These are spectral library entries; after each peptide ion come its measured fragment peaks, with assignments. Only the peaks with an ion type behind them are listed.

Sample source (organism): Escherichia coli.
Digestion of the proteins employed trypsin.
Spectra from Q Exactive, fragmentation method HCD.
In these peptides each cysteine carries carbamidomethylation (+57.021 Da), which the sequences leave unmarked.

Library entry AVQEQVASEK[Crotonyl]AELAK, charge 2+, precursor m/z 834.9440
101.07,66 = immonium Q
129.10,10 = y1-H2O
130.09,5 = y1-NH3
143.12,55 = a2
147.11,19 = y1
171.11,36 = b2
218.15,20 = y2
228.13,16 = int. VQ
230.11,10 = int. QE-CO
240.10,18 = int. QE-H2O
258.11,54 = int. QE
268.17,4 = int. K[Crotonyl]A
299.17,57 = b3
331.23,22 = y3
339.17,6 = int. VQE-H2O
357.18,6 = int. VQE
368.16,16 = int. QEQ-H2O
386.17,36 = int. QEQ
397.21,6 = int. EK[Crotonyl]A
410.20,5 = b4-H2O
413.20,10 = int. SEK[Crotonyl]
428.22,24 = b4
442.27,4 = y4-H2O
460.28,19 = y4
484.24,12 = int. ASEK[Crotonyl]
485.24,13 = int. VQEQ
531.32,25 = y5
538.27,14 = b5-H2O
539.25,6 = b5-NH3
556.27,18 = b5
612.34,10 = y11-H2O++
655.34,11 = b6
727.43,18 = y6
740.88,13 = y13-H2O++
856.48,6 = y7
943.51,52 = y8
1014.55,100 = y9
1095.59,4 = y10-H2O
1113.62,49 = y10
1224.64,10 = y11-NH3
1241.66,18 = y11
1370.71,20 = y12
Est. probability: 99%